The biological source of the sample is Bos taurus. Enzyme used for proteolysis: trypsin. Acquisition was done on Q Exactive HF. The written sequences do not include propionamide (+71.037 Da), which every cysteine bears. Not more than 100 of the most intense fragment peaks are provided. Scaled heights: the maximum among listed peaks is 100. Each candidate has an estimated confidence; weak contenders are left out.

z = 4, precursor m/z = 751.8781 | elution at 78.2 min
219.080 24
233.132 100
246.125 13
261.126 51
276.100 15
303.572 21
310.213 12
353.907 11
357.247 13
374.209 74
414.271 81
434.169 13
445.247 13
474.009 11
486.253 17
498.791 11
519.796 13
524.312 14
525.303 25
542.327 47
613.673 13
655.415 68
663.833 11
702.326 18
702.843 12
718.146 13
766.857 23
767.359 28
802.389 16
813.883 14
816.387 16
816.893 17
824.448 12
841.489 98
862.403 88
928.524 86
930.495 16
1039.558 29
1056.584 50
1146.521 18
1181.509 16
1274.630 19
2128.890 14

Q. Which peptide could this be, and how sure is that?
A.
1. M[Oxidation]LLADQGQSWKEEVVAM[Oxidation]QSWLQGPLK, 99%

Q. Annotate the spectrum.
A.
ion	m/z
a_2	233.132
y_7	841.489
y_8	928.524
y_4	414.271
b_3	374.209
y_6	655.415
b_2	261.126
y_9	1056.584
y_5	542.327
y_9-NH3	1039.558
b_13^2 13C	767.359
y_5-NH3	525.303
internal AM[Oxidation]	219.080
b_13^2	766.857
b_11	1274.630
b_10	1146.521
b_12^2	702.326
b_14^2 13C	816.893
internal KEEV	486.253
b_14^2	816.387
internal M[Oxidation]Q	276.100
y_9-H2O^2	519.796
internal AM[Oxidation]QS	434.169
y_3	357.247
b_4	445.247
b_3-CH4SO	310.213